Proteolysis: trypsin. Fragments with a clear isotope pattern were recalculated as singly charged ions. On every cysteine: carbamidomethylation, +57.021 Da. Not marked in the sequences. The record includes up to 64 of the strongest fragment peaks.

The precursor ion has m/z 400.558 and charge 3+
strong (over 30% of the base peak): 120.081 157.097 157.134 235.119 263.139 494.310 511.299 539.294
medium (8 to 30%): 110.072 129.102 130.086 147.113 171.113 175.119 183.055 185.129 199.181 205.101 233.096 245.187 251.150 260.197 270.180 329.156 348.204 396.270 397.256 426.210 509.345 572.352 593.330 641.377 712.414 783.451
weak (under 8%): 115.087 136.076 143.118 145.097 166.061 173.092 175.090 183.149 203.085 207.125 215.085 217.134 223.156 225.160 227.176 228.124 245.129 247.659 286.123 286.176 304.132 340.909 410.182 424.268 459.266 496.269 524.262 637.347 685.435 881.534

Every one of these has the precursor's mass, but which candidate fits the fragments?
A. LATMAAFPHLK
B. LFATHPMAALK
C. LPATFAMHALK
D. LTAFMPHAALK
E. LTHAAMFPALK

The answer is LATMAAFPHLK, option A. The counts of b and y ions that match are 10 for A, 2 for B, 2 for C, 3 for D and 2 for E.

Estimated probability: 99%
Matched peaks:
- imm(F), 120.081
- y4, 494.310
- a2, 157.134
- y7, 783.451
- b2, 185.129
- y1-H2O, 129.102
- y1, 147.113
- y3, 397.256
- imm(H), 110.072
- y2, 260.197
- PHL internal, 348.204
- y6, 712.414
- y5, 641.377
- y1-NH3, 130.086
- ATM-H2O internal, 286.123
- b3, 286.176
- ATM internal, 304.132
- y4^2, 247.659